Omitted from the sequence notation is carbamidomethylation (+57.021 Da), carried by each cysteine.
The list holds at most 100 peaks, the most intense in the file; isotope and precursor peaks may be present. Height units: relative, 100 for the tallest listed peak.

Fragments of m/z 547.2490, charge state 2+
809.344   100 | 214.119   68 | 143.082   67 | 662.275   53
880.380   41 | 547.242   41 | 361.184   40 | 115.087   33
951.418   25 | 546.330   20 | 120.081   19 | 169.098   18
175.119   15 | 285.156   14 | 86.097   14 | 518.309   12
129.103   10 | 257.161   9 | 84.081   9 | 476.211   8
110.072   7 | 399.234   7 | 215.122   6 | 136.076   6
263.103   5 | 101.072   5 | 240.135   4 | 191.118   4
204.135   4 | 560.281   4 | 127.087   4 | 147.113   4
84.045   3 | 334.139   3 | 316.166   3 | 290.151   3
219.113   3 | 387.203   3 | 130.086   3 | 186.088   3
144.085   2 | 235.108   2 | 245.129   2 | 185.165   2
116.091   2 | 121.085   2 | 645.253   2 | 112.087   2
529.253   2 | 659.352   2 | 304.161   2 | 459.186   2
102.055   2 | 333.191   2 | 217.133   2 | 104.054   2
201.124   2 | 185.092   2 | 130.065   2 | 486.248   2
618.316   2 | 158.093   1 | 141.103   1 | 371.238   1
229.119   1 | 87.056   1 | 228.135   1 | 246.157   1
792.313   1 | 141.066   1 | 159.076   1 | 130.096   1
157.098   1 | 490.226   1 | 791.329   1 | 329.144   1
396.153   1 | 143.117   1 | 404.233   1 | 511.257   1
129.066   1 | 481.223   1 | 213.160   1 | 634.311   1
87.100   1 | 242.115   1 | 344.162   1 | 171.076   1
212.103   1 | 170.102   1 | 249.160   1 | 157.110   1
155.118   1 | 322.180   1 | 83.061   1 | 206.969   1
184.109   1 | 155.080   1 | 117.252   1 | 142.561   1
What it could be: {"AAAAFDADGER": 0.99}
Mass error: -0.1 ppm; Explained intensity: 70%; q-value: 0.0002; Neutral mass: 1092.483 Da; Order not fixed by the main ion series: D6-A7
Assignments:
- y1, 175.12
- y2, 304.16
- y3, 361.18
- y4, 476.21
- y6, 662.28
- y7, 809.34
- y8, 880.38
- y9, 951.42
- b2, 143.08
- b3, 214.12
- b4, 285.16
- y1-H2O, 157.11
- y1-NH3, 158.09
- y4-NH3, 459.19
- y6-NH3, 645.25
- y7-H2O, 791.33
- y7-NH3, 792.31
- a2, 115.09
- a4, 257.16
- int(AF-CO), 191.12
- int(AF), 219.11
- int(FD-CO), 235.11
- int(FD), 263.10
- int(AAF), 290.15
- int(AFD), 334.14
- immonium E-H2O, 84.05
- immonium E, 102.06
- immonium R-NH3, 112.09
- immonium F, 120.08
- a2 M+1, 116.09
- immonium F M+1, 121.09
- b2 M+1, 144.09
- b3 M+1, 215.12

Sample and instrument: The biological source of the sample is Enterobacter cloacae. Sample details: strain: ATCC 23355; material: cell lysate; extract: streptavidin enrichment of click-labelled proteins. The protein sample was treated with trypsin for digestion. The measurements were made on Q Exactive Plus. Peaks come from MaxQuant's processed lists, in which most multiply charged fragments are given as 1+.